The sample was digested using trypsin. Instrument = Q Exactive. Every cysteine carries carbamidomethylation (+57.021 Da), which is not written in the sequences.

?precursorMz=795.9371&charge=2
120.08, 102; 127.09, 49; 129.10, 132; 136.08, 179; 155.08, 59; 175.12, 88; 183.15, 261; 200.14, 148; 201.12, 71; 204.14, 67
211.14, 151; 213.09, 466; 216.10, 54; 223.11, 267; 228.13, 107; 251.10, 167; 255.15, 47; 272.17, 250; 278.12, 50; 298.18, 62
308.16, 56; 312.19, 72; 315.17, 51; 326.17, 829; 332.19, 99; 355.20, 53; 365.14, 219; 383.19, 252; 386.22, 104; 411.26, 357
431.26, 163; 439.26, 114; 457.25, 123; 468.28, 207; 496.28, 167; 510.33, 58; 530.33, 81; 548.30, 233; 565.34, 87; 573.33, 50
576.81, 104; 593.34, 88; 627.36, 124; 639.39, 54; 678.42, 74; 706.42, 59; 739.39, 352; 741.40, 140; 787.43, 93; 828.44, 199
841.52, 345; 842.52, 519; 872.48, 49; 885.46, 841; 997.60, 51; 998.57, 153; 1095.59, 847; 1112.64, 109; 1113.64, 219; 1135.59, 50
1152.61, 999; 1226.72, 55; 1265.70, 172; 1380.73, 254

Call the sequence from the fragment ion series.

The precursor appears at m/z 795.9371 with charge 2+; its neutral mass is 1589.860 Da.

The y ions, taken from the C-terminus, build up from water plus a proton (19.018):
y1 175.12: +156.10 = R
y2 272.17: +97.05 = P
y3 386.22: +114.05 = N
y4 457.25: +71.03 = A
y6 627.36: +170.11 = possibly A + V, or G + L/I
y7 741.40: +114.04 = N
y8 828.44: +87.04 = S
y9 885.46: +57.02 = G
y11 1095.59: +210.13 = possibly L/I + P
y12 1152.61: +57.02 = G
y13 1265.70: +113.09 = L/I
y14 1380.73: +115.03 = D
From the end of the y ladder to the whole peptide (MH+): 210.14 = possibly L/I + P

b series, reading in from the N-terminus, initial value a proton (1.007):
b2 211.14: +210.13 = possibly L/I + P
b3 326.17: +115.03 = D
b4 439.26: +113.09 = L/I
b5 496.28: +57.02 = G
b7 706.42: +210.14 = possibly L/I + P

These singly charged ions give only part of the sequence: {210.13}DLG{210.14}GSN{170.11}ANPR. L is written for L/I.

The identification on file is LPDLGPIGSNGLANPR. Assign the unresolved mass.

LP accounts for the 210.13 gap (calc. 210.137).
PI accounts for the 210.14 gap (calc. 210.137).
GL accounts for the 170.11 gap (calc. 170.106).
The peptide's calculated mass is 1589.853 Da.

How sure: 0.99
Annotation:
internal GP-CO: 127.09
internal GP: 155.08
y1: 175.12
a2: 183.15
b2: 211.14
internal PD: 213.09
y2-NH3: 255.15
y2: 272.17
a3: 298.18
b3-H2O: 308.16
b3: 326.17
internal PIGS: 355.20
internal PDLG: 383.19
y3: 386.22
a4: 411.26
b4: 439.26
y4: 457.25
a5: 468.28
b5: 496.28
y11^2: 548.30
y12^2: 576.81
y6: 627.36
a7: 678.42
b7: 706.42
y15^2: 739.39
y7: 741.40
y8: 828.44
y9: 885.46
y11: 1095.59
y12-NH3: 1135.59
y12: 1152.61
y13: 1265.70
y14: 1380.73
Apparently also in the isolation window: SYNIDGVPTIVVQGK (2+), giving y2 204.14, b2 251.10, y3 332.19, y4 431.26, y5 530.33, y8 841.52, y10 997.60, y11 1112.64